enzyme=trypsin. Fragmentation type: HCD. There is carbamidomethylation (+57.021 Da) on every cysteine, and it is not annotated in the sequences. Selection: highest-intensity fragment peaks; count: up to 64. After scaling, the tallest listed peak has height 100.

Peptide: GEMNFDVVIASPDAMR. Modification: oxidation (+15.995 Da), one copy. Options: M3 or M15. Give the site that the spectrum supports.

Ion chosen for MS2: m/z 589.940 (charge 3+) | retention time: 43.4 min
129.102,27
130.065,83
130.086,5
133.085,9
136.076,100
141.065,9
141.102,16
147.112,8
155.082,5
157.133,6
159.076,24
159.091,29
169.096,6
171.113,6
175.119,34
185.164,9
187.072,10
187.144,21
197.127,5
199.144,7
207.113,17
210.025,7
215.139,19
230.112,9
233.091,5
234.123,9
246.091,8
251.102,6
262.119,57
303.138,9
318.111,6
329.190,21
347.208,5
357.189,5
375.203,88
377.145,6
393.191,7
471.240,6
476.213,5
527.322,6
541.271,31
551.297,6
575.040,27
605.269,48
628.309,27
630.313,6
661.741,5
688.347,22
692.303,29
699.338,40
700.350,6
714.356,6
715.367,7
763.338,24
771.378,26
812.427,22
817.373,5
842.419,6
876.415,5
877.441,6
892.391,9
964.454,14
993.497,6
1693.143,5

Localized to M15: GEMNFDVVIASPDAM[Oxidation]R. The evidence from y5 at 605.269, y6 at 692.303 and y7 at 763.338 fits M15 and not M3.

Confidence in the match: high
Assigned peaks: 605.27 -> y5; 699.34 -> y7-CH4SO; 175.12 -> y1; 541.27 -> y5-CH4SO; 692.30 -> y6; 763.34 -> y7; 159.08 -> a2; 812.43 -> y8-CH4SO; 187.07 -> b2; 303.14 -> y5^2+; 892.39 -> b8; 393.19 -> y3; 318.11 -> b3; 876.42 -> y8
Likely co-fragmented peptide: TQVVVLGAGPAGYSAAFR (3+), giving 230.11 -> b2; 527.32 -> b5; 714.36 -> y6; 771.38 -> y7; 842.42 -> y8